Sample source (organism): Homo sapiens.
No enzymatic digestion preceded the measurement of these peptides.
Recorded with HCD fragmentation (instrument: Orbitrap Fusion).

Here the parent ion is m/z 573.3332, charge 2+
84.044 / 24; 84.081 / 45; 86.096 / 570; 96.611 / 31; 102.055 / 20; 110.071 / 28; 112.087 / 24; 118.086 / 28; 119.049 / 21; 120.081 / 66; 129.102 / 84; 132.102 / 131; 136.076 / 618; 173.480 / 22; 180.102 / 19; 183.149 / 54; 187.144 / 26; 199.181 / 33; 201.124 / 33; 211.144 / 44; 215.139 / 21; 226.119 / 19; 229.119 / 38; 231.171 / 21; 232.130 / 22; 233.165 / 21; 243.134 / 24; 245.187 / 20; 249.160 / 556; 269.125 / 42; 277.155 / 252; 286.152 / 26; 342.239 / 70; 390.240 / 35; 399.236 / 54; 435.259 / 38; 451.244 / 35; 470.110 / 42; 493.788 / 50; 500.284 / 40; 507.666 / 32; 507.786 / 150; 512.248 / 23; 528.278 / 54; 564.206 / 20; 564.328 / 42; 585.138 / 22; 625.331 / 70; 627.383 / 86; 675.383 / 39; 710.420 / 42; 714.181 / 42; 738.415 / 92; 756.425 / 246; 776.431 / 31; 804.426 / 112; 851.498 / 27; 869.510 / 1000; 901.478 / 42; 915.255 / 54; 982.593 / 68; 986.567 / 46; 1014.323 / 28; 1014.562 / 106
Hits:
- YIIEREPLI (almost certain)
Modified residues: none; Elemental formula: C54H88N12O15; Precursor mass error: +2.3 ppm; Cleavages seen: 8 of 8; Protein: Trafficking protein particle complex subunit 5 (TRAPPC5, Q8IUR0); Species: Homo sapiens; Measured neutral mass: 1144.652 Da
Ion assignments:
y7	869.510
imm. Y	136.076
imm. L/I	86.096
a2	249.160
b2	277.155
y6	756.425
b8^2	507.786
y1	132.102
b6	804.426
b8	1014.562
y6-18	738.415
y5	627.383
y3	342.239
y8	982.593
internal IER	399.236
internal IERE	528.278
internal PL-28	183.149
a8	986.567
internal PL	211.144
prec-18^2	564.328
b7	901.478
b5	675.383
y7^2	435.259
b3	390.240
b7^2	451.244
a6	776.431
y7-18	851.498
internal ER	286.152
imm. R-17	112.087
imm. E-18	84.044
internal IE	243.134
internal EREP	512.248
internal IE-28	215.139
imm. E	102.055
y2	245.187